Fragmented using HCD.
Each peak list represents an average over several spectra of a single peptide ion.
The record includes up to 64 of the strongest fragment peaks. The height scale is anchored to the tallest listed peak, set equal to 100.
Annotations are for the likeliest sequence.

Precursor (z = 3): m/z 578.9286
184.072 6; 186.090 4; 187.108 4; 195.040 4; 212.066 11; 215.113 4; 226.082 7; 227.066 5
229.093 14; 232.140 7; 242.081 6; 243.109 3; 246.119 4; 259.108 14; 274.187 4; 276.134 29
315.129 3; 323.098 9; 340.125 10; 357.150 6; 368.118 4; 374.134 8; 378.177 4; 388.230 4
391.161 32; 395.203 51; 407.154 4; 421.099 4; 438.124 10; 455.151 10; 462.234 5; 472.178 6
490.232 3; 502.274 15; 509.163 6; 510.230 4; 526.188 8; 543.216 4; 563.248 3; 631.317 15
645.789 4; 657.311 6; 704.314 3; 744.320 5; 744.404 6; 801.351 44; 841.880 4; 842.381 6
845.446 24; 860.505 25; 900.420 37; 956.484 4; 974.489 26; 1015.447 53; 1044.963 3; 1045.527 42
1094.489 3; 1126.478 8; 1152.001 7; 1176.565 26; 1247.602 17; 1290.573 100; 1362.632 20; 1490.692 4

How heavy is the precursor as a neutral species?
The neutral mass is 1733.764 Da, from (m/z − 1.00728) × 3.

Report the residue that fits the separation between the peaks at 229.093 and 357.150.
Taking the difference yields 128.057, in agreement with glutamine (Q), residue mass 128.059.

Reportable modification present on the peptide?
The answer is yes: oxidation on M6.

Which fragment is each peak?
{"y2": 274.187, "y3": 388.230, "y4": 502.274, "y5": 631.317, "y6": 744.404, "y7": 845.446, "y8": 974.489, "y9": 1045.527, "b2": 229.093, "b3": 357.150, "b4": 472.178, "b5": 543.216, "y8-H2O": 956.484, "b2-NH3": 212.066, "b3-NH3": 340.125, "b4-NH3": 455.151, "b5-NH3": 526.188, "int(QDA)": 315.129}

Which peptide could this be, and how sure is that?
NNQDAM[Oxidation]AETIENNVR [secure, 99%]